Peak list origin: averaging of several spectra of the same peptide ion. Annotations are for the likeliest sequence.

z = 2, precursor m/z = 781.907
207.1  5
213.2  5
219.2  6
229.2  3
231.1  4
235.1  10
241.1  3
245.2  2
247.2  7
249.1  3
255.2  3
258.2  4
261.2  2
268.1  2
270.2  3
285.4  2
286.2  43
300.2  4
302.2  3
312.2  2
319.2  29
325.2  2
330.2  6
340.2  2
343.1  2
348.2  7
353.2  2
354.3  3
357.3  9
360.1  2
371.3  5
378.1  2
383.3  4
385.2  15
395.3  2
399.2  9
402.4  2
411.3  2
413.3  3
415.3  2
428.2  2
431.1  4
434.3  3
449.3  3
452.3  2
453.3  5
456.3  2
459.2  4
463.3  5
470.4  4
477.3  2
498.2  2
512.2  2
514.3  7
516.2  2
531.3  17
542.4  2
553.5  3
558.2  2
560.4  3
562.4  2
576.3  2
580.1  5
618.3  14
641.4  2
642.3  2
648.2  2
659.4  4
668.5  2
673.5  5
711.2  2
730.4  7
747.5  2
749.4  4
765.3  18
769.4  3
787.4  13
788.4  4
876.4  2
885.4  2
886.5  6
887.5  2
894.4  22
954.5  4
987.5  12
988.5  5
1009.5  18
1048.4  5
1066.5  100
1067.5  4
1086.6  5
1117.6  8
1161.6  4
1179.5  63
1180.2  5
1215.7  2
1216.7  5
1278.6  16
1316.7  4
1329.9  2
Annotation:
mz,ion
261.2,y(2)
463.3,y(4)
673.5,y(6)
730.4,y(7)
787.4,y(8)
886.5,y(9)
1086.6,y(11)
1215.7,y(12)
1316.7,y(13)
247.2,b(2)
348.2,b(3)
477.3,b(4)
769.4,y(8)-H2O
385.2,y(8)-H2O++
229.2,b(2)-H2O
330.2,b(3)-H2O
459.2,b(4)-H2O
659.4,b(6)-H2O
219.2,a(2)
449.3,a(4)
987.5,y(10) or b(10)
788.4,y(8) M+1
887.5,y(9) M+1
Possible identities:
  VFTEVTVGGPLSN[+0.9840]NK (0.50)
  VFTEVTVGGPLSNN[+0.9840]K (0.35)
Organism: Escherichia coli

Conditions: Source species: Escherichia coli. Fragmentation: HCD. Expect fragment mass errors of up to 0.5 m/z.